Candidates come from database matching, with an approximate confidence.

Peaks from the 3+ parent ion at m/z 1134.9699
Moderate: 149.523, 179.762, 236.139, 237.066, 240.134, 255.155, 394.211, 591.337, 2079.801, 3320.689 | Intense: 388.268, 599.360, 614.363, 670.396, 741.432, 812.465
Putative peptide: (itraq4)-AVAAAAAAAVTPAAIAAATTTLAQEEPVAAPEPK(itraq4)
Confidence: 60%
Other contenders: none close
Matched peaks:
240.134: internal PAA
388.268: y2
599.360: b6
614.363: y4
670.396: b7
741.432: b8
812.465: b9

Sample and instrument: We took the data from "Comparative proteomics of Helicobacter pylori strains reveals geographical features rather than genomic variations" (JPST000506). Bacterial cell lysates digested with trypsin, with phosphopeptide analysis; LC-MS/MS on Q Exactive and TripleTOF 5600 instruments. Recorded for this sample: organism: Helicobacter pylori. For digestion, trypsin was used.